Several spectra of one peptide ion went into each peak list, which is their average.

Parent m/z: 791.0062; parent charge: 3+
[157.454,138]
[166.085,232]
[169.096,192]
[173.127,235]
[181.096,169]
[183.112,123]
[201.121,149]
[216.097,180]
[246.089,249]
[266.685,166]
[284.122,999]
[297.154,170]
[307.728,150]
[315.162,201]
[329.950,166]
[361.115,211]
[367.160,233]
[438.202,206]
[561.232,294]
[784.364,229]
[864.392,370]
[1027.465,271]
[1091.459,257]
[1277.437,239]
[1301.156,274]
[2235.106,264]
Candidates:
#1 VTNMDPADTATYYC[Carbamidomethyl]ARDM[Oxidation]IF (confidence 90%)
Elemental formula: C101H151N25O35S3 | Cleavages seen: 5 of 19
Assignments: y1 = 166.085 | y8 = 1091.459 | b2 = 201.121 | b3 = 315.162 | b5 = 561.232 | y7-CH4SO = 864.392 | y8-CH4SO = 1027.465 | b2-H2O = 183.112 | b3-H2O = 297.154 | a2 = 173.127 | int DPA = 284.122 | int NMD = 361.115

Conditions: Precursor fragmentation: HCD.